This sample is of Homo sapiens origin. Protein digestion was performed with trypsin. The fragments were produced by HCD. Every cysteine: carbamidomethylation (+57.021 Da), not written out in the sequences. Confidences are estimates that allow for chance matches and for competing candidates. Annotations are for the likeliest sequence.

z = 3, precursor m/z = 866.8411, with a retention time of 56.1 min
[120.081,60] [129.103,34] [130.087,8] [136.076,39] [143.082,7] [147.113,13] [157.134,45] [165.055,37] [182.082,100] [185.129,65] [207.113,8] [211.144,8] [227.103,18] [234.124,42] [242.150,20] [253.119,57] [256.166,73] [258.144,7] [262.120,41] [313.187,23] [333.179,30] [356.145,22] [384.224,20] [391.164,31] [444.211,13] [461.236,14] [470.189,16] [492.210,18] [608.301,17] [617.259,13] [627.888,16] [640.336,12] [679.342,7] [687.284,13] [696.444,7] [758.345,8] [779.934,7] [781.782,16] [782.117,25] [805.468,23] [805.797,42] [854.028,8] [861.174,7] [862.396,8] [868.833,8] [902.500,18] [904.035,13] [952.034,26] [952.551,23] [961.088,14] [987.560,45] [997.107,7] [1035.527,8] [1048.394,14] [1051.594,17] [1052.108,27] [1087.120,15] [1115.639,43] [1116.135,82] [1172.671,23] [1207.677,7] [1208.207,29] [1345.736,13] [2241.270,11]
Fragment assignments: 147.113 y1+; 333.179 y3+; 461.236 y4+; 608.301 y5+; 679.342 y6+; 1035.527 y9+; 902.500 y16++; 952.034 y17++; 987.560 y18++; 1051.594 y19++; 1087.120 y20++; 1115.639 y21++; 781.782 y22+++; 805.468 y23+++; 185.129 b2+; 256.166 b3+; 696.444 b8+; 627.888 b13++; 904.035 b18++; 129.103 y1-H2O+; 130.087 y1-NH3+; 258.144 y2-H2O+; 444.211 y4-NH3+; 157.134 a2+; 242.150 ALG internal; 313.187 ALGA internal; 120.081 Imm-F; 782.117 y22+++ M+1; 805.797 y23+++ M+1; 1116.135 y21++ M+1
Peptide: ALALGAKAVFVGRPIVWGLAFQGEK (99%)
Chemical formula: C124H196N32O29
Monoisotopic mass: 2597.4846 Da
Intensity explained: 54%
Cleavages seen: 16 of 24
Protein match: 2-Hydroxyacid oxidase 1 (HAO1, Q9UJM8)
Species: Homo sapiens